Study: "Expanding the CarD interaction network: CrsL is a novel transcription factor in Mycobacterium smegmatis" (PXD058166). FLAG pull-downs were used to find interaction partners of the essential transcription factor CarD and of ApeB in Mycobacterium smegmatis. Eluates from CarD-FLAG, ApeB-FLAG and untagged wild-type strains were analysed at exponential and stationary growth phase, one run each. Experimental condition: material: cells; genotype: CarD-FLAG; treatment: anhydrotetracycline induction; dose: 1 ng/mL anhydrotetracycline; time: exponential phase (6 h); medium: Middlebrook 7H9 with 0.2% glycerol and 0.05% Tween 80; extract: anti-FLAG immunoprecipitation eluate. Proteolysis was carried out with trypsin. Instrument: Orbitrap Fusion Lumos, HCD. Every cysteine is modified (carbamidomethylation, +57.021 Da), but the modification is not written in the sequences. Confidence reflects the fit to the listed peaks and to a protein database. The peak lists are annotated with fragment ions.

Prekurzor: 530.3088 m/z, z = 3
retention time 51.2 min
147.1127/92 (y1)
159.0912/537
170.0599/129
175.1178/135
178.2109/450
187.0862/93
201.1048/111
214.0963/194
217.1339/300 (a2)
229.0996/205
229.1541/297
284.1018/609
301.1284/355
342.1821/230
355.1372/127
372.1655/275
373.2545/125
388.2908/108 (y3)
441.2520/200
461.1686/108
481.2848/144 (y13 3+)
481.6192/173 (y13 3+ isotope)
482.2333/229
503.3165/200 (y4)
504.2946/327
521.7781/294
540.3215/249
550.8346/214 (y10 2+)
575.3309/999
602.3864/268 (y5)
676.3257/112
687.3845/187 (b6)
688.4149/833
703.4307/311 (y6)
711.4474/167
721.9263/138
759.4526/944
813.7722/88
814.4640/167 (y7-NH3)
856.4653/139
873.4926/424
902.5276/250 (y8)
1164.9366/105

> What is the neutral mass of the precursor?
Result 1587.905 Da; calc: (m/z − 1.00728) × 3.

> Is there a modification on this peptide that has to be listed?
No, there is none to report.

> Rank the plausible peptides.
{"FPMIVVAQTVDKLK": "firm, 99%"}